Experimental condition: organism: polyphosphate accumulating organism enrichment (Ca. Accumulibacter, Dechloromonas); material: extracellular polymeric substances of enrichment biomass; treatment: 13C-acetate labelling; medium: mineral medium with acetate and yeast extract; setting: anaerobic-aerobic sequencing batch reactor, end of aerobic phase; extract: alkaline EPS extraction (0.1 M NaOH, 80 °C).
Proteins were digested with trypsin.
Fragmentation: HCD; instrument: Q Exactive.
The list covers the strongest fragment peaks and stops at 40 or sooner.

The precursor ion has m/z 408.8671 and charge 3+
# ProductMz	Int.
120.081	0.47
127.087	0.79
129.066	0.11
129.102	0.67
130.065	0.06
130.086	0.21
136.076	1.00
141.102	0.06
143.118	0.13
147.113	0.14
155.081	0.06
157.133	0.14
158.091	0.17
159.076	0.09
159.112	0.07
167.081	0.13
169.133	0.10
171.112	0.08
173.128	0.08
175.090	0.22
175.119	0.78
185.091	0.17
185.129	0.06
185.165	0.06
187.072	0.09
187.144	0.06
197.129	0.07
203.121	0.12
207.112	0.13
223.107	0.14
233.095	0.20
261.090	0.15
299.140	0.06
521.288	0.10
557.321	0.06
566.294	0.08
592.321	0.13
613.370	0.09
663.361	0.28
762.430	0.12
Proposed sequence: AMEMVAASKMR, probability 99%
Mods: none; Calculated mass: 1223.5825 Da; Precursor error: -2.4 ppm; Explained intensity: 23%; Cleavages seen: 5 of 10; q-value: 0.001; Precursor neutral mass: 1223.579 Da; Order taken from the database: A1-M4, S8-M10
What each peak is: y1-NH3 at 158.09, a2 at 175.09, y1 at 175.12, y4 at 521.29, y5 at 592.32, y6 at 663.36, y7 at 762.43